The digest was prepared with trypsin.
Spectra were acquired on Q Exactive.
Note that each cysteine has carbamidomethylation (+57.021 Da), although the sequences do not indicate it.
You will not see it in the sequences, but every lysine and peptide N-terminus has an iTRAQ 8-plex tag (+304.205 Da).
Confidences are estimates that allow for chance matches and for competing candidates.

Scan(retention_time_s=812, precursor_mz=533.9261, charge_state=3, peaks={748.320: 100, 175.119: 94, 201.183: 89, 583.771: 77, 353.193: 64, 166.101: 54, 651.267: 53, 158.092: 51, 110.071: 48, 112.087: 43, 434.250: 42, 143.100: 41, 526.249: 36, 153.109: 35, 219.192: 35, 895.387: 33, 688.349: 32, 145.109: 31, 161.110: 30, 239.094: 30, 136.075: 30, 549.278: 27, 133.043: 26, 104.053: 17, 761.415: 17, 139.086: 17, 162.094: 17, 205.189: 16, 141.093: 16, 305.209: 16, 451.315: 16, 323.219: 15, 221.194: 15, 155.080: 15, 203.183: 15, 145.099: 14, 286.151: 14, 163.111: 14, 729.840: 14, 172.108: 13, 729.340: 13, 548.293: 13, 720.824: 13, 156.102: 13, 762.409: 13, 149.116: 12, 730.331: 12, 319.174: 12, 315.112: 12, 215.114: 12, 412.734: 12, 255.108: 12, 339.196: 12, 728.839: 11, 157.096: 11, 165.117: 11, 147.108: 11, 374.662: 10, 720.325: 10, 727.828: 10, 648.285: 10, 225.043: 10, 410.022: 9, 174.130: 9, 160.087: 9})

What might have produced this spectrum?
EDRFPGCMAGR [99%]

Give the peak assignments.
175.119 = y1 +R, 651.267 = y6, 748.320 = y7 +P, 374.662 = y7^2, 895.387 = y8 +F, 526.249 = y9^2 +R, 434.250 = b1 +E, 549.278 = b2 +D, 353.193 = b3^2 +R, 583.771 = b7^2, 158.092 = y1-NH3, 215.114 = y2-NH3, 286.151 = y3-NH3, 688.349 = b3-NH3, 155.080 = int PG, 315.112 = int PGC, 104.053 = imm M, 112.087 = imm R-NH3, 133.043 = imm C(cam), 305.209 = intact tag

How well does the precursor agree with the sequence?
Calculation gives m/z 533.9273, hence an error of -2.2 ppm.